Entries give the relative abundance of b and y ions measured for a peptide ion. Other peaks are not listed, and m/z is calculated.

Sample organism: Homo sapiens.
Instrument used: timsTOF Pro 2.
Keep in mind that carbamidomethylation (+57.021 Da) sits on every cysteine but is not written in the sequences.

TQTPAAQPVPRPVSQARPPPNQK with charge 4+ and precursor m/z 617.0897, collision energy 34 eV
230.11	0.77 = b2
275.17	1.00 = y2
331.16	0.90 = b3
486.27	0.77 = y4
570.29	0.94 = b6
583.32	0.92 = y5
680.37	0.51 = y6
786.44	0.76 = y14^2
836.47	0.60 = y7
884.50	0.83 = y16^2
948.53	0.98 = y17^2
984.05	0.87 = y18^2
1019.57	0.46 = y19^2
1068.10	0.61 = y20^2

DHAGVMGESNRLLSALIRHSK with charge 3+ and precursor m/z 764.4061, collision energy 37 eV
324.13	0.68 = b3
747.95	1.00 = y13^2
840.98	0.58 = y15^2
906.50	0.82 = y16^2
911.54	0.30 = y8
984.54	0.08 = y18^2
1020.06	0.91 = y19^2
1024.63	0.47 = y9

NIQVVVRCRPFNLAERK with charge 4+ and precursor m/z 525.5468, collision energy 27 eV
432.26	0.43 = y3
485.27	0.92 = b8^2
503.29	0.82 = y4
616.38	0.48 = y5
645.84	0.70 = y10^2
685.38	0.76 = b11^2
742.40	1.00 = b12^2
877.49	0.46 = y7
974.54	0.49 = y8

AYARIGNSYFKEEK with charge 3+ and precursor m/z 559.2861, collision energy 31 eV
235.11	0.19 = b2
276.16	0.25 = y2
306.14	0.07 = b3
340.68	0.10 = y5^2
373.70	0.13 = b7^2
405.20	0.28 = y3
417.22	0.25 = b8^2
422.22	0.21 = y6^2
462.25	0.16 = b4
465.73	0.31 = y7^2
498.75	0.09 = b9^2
522.75	0.12 = y8^2
533.29	0.46 = y4
551.26	0.10 = y9^2
572.28	0.06 = b10^2
575.33	0.07 = b5
607.81	0.13 = y10^2
632.35	0.11 = b6
636.33	0.10 = b11^2
680.36	0.86 = y5
685.86	0.26 = y11^2
700.85	0.18 = b12^2
721.38	1.00 = y12^2
746.39	0.25 = b7
765.37	0.12 = b13^2
802.91	0.15 = y13^2
833.43	0.55 = b8
843.42	0.24 = y6
930.46	0.12 = y7
996.49	0.20 = b9
1044.50	0.07 = y8
1101.52	0.08 = y9
1143.56	0.02 = b10
1214.61	0.03 = y10
1271.65	0.05 = b11